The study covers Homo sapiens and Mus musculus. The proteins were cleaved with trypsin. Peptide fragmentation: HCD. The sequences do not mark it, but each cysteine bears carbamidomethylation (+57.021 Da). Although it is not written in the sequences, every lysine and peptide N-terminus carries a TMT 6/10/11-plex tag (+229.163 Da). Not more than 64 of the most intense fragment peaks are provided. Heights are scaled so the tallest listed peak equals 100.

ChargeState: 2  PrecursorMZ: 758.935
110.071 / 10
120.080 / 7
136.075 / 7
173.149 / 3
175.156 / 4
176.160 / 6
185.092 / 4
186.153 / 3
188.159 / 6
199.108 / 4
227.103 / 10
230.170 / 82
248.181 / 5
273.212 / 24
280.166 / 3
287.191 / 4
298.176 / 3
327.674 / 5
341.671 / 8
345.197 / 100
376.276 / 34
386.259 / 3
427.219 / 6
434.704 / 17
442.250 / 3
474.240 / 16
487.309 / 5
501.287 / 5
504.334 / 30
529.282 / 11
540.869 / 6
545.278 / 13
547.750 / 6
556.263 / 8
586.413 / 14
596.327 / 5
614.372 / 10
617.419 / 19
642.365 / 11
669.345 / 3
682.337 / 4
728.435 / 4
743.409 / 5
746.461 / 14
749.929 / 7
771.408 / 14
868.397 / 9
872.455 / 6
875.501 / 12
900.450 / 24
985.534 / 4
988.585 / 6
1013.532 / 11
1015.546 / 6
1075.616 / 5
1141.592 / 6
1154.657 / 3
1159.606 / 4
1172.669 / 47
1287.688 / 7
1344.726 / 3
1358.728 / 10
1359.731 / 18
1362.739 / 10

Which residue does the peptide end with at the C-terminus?
Lysine, symbol K.

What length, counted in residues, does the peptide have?
Length: 9 residues.

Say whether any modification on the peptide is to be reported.
No modification to report.

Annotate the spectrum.
y1 376.276 | y2 504.334 | y3 617.419 | y4 746.461 | y5 875.501 | y6 988.585 | y7 1075.616 | y8 1172.669 | b1 345.197 | b2 442.250 | b3 529.282 | b4 642.365 | b5 771.408 | b6 900.450 | b7 1013.532 | b8 1141.592 | y2-NH3 487.309 | y8-H2O 1154.657 | a3 501.287 | a4 614.372 | a5 743.409 | a6 872.455 | a7 985.534 | precursor-H2O^2+ 749.929 | internal PS 185.092 | internal PSL-H2O 280.166 | internal PSL 298.176 | internal PSLE 427.219 | internal PSLEE 556.263 | internal PSLEEI 669.345 | cleaved tag 230.170

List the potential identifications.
{"DPSLEEIQK": 0.99}

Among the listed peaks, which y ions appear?
y1, y2, y3, y4, y5, y6, y7 and y8.